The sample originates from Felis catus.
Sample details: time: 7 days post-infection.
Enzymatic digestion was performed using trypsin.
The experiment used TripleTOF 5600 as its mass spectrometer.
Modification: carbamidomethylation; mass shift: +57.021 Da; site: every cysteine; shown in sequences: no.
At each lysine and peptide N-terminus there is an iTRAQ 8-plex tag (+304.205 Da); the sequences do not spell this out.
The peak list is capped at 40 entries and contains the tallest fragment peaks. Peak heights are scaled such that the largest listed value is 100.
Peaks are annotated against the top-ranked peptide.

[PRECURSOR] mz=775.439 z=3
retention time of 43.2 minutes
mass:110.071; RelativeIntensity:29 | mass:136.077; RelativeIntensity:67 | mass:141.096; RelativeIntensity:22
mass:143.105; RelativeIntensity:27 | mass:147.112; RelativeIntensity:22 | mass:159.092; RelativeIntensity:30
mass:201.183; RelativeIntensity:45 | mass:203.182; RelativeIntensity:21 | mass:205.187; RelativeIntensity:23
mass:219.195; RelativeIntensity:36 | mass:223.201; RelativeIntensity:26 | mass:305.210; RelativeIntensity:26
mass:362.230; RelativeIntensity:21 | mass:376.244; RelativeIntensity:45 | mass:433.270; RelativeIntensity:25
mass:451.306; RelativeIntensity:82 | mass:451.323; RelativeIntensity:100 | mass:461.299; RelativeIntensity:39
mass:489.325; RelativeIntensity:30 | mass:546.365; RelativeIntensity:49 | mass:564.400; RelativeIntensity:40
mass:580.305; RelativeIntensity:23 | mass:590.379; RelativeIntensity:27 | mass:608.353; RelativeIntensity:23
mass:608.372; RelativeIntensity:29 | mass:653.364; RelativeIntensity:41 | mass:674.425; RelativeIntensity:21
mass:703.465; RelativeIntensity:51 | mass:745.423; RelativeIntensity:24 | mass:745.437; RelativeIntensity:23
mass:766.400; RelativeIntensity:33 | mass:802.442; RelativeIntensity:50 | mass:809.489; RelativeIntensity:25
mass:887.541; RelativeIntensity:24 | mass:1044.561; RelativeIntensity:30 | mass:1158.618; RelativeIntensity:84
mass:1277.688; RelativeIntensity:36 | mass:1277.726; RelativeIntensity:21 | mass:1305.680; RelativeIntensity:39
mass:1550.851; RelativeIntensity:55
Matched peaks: 451.323: y1 +K; 564.400: y2 +I; 809.489: y4 +NM; 376.244: b1 +A; 489.325: b2 +I; 590.379: b3 +T; 703.465: b4 +L; 305.210: whole tag
Peptide: AITLAIGDGANDVNMIK (very likely, 90%)
PTMs: only the fixed ones | Molecular formula: C87[13C]14H174N26[15N]2O31S | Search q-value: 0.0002 | Protein: Phospholipid-transporting ATPase (ATP8B1, A0ABI7YPL6) | Residues: 886-902 | Measured neutral mass: 2323.295 Da | Order not shown by the fragments: A5-V13, N14-M15